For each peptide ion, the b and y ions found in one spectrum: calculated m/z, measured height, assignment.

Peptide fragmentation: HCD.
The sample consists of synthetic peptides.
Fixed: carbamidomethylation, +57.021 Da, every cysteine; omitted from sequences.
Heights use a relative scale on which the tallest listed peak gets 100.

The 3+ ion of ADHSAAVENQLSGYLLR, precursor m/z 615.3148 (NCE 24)
[175.119, 4] (y1+)
[288.203, 5] (y2+)
[324.130, 2] (b3+)
[354.706, 3] (y6++)
[391.177, 4] (b8++)
[401.287, 7] (y3+)
[411.162, 1] (b4+)
[411.248, 4] (y7++)
[448.199, 12] (b9++)
[475.277, 2] (y8++)
[482.199, 3] (b5+)
[512.228, 46] (b10++)
[532.298, 3] (y9++)
[553.237, 10] (b6+)
[564.350, 9] (y4+)
[568.770, 15] (b11++)
[612.286, 8] (b12++)
[621.372, 38] (y5+)
[652.305, 21] (b7+)
[708.404, 100] (y6+)
[722.329, 1] (b14++)
[760.907, 3] (y14++)
[781.348, 19] (b8+)
[821.488, 34] (y7+)
[895.390, 6] (b9+)
[949.547, 3] (y8+)
[1023.449, 16] (b10+)
[1063.589, 1] (y9+)

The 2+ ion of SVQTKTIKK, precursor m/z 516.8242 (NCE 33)
[147.113, 62] (y1+)
[187.108, 53] (b2+)
[275.208, 25] (y2+)
[315.166, 23] (b3+)
[388.292, 9] (y3+)
[416.214, 9] (b4+)
[423.774, 40] (y7++)
[473.308, 19] (y8++)
[489.340, 25] (y4+)
[544.309, 6] (b5+)
[617.434, 23] (y5+)
[645.357, 17] (b6+)
[718.482, 64] (y6+)
[758.441, 11] (b7+)
[846.541, 100] (y7+)
[886.536, 8] (b8+)

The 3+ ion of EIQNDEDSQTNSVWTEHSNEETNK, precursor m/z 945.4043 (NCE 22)
[147.113, 2] (y1+)
[243.134, 15] (b2+)
[261.156, 4] (y2+)
[362.203, 4] (y3+)
[371.193, 26] (b3+)
[479.715, 5] (y8++)
[485.235, 6] (b4+)
[491.246, 4] (y4+)
[544.236, 5] (y9++)
[594.760, 28] (y10++)
[600.262, 11] (b5+)
[687.800, 54] (y11++)
[729.305, 6] (b6+)
[737.334, 15] (y12++)
[780.850, 22] (y13++)
[821.364, 5] (y7+)
[837.871, 24] (y14++)
[844.332, 5] (b7+)
[888.395, 60] (y15++)
[931.364, 4] (b8+)
[952.424, 28] (y16++)
[958.422, 5] (y8+)
[995.940, 63] (y17++)
[1053.454, 72] (y18++)
[1059.422, 1] (b9+)
[1087.465, 2] (y9+)
[1117.975, 61] (y19++)
[1160.470, 2] (b10+)
[1175.489, 55] (y20++)
[1188.513, 4] (y10+)
[1232.510, 100] (y21++)
[1296.539, 29] (y22++)
[1344.550, 2] (b23++)
[1374.592, 5] (y11+)
[1646.693, 1] (b14+)

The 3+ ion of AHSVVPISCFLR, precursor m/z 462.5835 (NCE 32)
[175.119, 11] (y1+)
[209.103, 13] (b2+)
[288.203, 6] (y2+)
[296.135, 7] (b3+)
[296.166, 9] (b6++)
[341.671, 1] (y5++)
[395.204, 20] (b4+)
[435.271, 19] (y3+)
[446.739, 3] (y7++)
[494.272, 81] (b5+)
[591.325, 8] (b6+)
[595.302, 24] (y4+)
[682.334, 100] (y5+)
[704.409, 3] (b7+)
[795.418, 11] (y6+)
[892.471, 8] (y7+)

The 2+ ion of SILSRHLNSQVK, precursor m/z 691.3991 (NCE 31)
[147.113, 29] (y1+)
[201.123, 21] (b2+)
[246.181, 23] (y2+)
[314.207, 3] (b3+)
[374.240, 4] (y3+)
[461.272, 29] (y4+)
[504.783, 17] (b9++)
[534.799, 6] (y9++)
[557.341, 17] (b5+)
[568.812, 100] (b10++)
[575.315, 14] (y5+)
[591.341, 18] (y10++)
[618.346, 48] (b11++)
[688.399, 7] (y6+)
[694.399, 13] (b6+)
[807.484, 21] (b7+)
[825.458, 9] (y7+)
[921.526, 17] (b8+)
[981.559, 5] (y8+)
[1008.559, 7] (b9+)
[1068.591, 10] (y9+)
[1136.617, 25] (b10+)
[1181.675, 10] (y10+)
[1235.686, 11] (b11+)

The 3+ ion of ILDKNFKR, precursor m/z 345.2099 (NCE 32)
[175.119, 99] (y1+)
[303.214, 15] (y2+)
[346.714, 28] (y5++)
[404.227, 26] (y6++)
[450.282, 37] (y3+)
[460.769, 13] (y7++)
[564.325, 100] (y4+)
[692.420, 30] (y5+)
[807.447, 30] (y6+)

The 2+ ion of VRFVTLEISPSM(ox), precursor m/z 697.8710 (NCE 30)
[166.053, 20] (y1+)
[253.085, 21] (y2+)
[256.177, 1] (b2+)
[350.138, 100] (y3+)
[437.170, 33] (y4+)
[502.314, 4] (b4+)
[523.306, 1] (b9++)
[550.254, 1] (y5+)
[603.361, 3] (b5+)
[716.445, 7] (b6+)
[845.488, 26] (b7+)
[958.572, 22] (b8+)
[1045.604, 53] (b9+)
[1229.689, 4] (b11+)